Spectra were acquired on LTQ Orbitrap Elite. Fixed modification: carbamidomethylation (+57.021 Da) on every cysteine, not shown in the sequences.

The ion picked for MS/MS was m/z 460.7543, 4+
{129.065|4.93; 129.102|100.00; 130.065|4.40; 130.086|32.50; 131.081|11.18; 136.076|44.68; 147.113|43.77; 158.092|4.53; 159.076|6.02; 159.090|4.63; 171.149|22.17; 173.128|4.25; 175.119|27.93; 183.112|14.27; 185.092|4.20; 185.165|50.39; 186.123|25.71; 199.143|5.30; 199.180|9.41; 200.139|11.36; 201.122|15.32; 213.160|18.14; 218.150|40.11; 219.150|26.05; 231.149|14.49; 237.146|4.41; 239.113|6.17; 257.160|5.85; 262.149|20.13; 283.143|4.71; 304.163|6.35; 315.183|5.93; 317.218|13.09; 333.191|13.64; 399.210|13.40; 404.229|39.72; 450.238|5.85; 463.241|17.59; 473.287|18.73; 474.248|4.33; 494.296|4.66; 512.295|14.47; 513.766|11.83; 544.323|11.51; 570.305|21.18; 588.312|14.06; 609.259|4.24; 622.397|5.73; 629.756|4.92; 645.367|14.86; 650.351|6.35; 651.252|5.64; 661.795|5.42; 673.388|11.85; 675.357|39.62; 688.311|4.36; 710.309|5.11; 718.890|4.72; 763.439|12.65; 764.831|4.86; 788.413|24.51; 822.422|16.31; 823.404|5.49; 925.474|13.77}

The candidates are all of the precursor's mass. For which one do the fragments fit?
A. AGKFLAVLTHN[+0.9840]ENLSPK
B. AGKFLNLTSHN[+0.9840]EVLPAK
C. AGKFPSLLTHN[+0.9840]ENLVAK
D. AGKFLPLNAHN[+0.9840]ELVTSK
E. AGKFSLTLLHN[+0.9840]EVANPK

C fits best.

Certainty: fairly high, 95%
Fragment annotation: b2+ 129.065, y1-H2O+ 129.102, y1-NH3+ 130.086, y1+ 147.113, y2-H2O+ 200.139, y2-NH3+ 201.122, y2+ 218.150, b3+ 257.160, y3+ 317.218, int. GKF 333.191, b4+ 404.229, y8++ 463.241, y9++ 513.766, y10++ 570.305, b6+ 588.312, y6+ 673.388, y13++ 718.890, y7+ 788.413, y8+ 925.474